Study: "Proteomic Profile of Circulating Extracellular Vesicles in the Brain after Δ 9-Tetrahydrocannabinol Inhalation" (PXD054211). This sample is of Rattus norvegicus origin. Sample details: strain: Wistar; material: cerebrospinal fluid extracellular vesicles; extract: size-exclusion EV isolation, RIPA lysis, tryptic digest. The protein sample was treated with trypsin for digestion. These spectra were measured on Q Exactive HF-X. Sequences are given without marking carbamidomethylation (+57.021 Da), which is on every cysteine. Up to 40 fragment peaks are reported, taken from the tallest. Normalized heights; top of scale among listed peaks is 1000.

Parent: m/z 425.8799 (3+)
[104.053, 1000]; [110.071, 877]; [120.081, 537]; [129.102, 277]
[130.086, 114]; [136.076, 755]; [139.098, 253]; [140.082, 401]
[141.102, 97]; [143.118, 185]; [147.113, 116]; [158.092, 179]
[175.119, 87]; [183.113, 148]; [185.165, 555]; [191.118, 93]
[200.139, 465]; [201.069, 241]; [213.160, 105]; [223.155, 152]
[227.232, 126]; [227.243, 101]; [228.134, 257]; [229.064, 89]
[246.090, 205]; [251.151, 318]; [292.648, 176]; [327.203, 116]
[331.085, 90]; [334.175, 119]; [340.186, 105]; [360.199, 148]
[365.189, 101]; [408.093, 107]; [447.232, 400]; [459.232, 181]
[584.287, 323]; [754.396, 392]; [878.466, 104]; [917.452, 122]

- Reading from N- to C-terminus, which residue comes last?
  The residue is arginine (R).

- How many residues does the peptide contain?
  11 residues long.

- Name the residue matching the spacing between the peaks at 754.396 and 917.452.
  Gap: 163.056 | Match: tyrosine (Y) | Residue mass: 163.063

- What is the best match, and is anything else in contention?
  MNLYGIHSGQR [99%]

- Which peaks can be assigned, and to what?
  104.053 (imm(M)) | 110.071 (imm(H)) | 136.076 (imm(Y)) | 158.092 (y_1-NH3) | 175.119 (y_1) | 200.139 (int. NL-CO) | 223.155 (int. IH-CO) | 228.134 (int. NL) | 229.064 (b_2-NH3) | 246.090 (b_2) | 251.151 (int. IH) | 292.648 (y_5^2) | 334.175 (int. LYG) | 340.186 (y_6-H2O^2) | 360.199 (y_3) | 447.232 (y_4) | 459.232 (y_8^2) | 584.287 (y_5) | 754.396 (y_7) | 917.452 (y_8)

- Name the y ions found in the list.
  y1, y3, y4, y5, y7 and y8.

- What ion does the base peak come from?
  That peak, m/z 104.053, is imm(M): the immonium ion of methionine.